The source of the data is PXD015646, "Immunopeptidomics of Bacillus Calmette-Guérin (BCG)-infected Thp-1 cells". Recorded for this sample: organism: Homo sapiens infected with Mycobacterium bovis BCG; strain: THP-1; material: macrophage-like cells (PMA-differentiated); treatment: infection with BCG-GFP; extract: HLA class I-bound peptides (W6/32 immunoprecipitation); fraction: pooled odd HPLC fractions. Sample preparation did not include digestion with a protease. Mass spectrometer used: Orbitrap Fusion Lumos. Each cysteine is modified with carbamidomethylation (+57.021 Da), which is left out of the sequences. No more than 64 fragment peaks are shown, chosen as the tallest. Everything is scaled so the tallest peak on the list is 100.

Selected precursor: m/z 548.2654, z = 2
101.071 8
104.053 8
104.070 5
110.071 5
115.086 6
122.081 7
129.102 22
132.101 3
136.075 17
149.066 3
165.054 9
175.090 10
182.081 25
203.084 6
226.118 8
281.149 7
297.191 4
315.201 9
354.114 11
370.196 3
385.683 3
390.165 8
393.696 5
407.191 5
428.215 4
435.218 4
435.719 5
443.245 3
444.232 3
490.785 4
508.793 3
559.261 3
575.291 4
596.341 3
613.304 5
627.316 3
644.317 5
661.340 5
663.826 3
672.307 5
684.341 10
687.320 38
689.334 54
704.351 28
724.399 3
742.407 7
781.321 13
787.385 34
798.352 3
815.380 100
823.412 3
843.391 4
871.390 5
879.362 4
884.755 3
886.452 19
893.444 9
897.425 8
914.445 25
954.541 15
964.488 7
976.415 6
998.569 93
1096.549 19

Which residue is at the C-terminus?
Y = tyrosine.

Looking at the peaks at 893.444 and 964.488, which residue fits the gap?
The two peaks differ by 71.044; this matches alanine (A), residue mass 71.037.

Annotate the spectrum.
182.081 y1
281.149 y2
893.444 y7
964.488 y8
203.084 b2
559.261 b5
687.320 b6
815.380 b7
914.445 b8
798.352 b7-NH3
897.425 b8-NH3
175.090 a2
787.385 a7
886.452 a8
101.071 Q immonium
104.053 M immonium
136.075 Y immonium

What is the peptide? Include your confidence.
MAAREQQVY [almost certain]

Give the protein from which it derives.
Mitofusin-2 (MFN2, O95140, Homo sapiens), residues 381 to 389.

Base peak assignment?
The peak at m/z 815.380 is the ion b7, which here means the first 7 residues (MAAREQQ), charge 1+.

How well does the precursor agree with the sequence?
The m/z should be 548.2662 in theory, so the error is -1.5 ppm.

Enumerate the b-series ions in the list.
b2, b5, b6, b7 and b8.